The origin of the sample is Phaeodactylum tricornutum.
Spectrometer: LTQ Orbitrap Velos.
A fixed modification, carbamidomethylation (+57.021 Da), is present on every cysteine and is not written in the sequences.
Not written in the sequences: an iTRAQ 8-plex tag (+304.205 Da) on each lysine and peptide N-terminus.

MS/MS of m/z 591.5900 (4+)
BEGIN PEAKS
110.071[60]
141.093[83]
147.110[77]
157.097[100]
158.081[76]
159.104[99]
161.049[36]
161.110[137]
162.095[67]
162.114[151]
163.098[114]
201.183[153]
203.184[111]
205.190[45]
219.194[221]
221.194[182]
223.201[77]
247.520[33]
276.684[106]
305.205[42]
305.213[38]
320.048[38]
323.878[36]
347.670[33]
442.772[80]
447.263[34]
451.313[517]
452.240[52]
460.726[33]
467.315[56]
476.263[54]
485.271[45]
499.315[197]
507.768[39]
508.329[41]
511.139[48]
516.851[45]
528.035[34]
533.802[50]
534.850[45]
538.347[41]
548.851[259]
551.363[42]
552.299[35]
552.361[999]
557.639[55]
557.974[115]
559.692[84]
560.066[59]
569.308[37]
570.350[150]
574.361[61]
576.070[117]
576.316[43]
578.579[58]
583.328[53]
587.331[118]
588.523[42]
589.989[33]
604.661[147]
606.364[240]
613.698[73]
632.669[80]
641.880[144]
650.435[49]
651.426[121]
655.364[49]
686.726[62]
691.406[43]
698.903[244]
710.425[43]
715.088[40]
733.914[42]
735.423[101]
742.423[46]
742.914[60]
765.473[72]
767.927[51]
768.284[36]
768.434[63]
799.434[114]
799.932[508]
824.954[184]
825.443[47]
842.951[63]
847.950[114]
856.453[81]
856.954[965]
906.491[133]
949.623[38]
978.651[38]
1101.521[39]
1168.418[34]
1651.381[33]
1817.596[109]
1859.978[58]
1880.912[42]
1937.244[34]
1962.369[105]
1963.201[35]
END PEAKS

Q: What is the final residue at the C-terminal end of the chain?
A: K = lysine.

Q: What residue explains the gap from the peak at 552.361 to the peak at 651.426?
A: The interval measures 99.065 and matches valine (V), residue mass 99.068.

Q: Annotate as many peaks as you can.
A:
451.313  y1
552.361  y2
276.684  y2(2+)
651.426  y3
765.473  y4
452.240  b1
442.772  b2(2+)
499.315  b3(2+)
548.851  b4(2+)
606.364  b5(2+)
641.880  b6(2+)
698.903  b7(2+)
742.423  b8(2+)
799.932  b9(2+)
856.954  b10(2+)
906.491  b11(2+)
733.914  b8-NH3(2+)
847.950  b10-H2O(2+)
587.331  precursor-NH3(4+)
305.213  cleaved tag
742.914  b8(2+) M+1

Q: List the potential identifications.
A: M[Oxidation]KLVDANSDNVTK (very high, 99%)

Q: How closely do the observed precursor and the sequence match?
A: The calculated m/z is 591.5896, so the error is +0.6 ppm.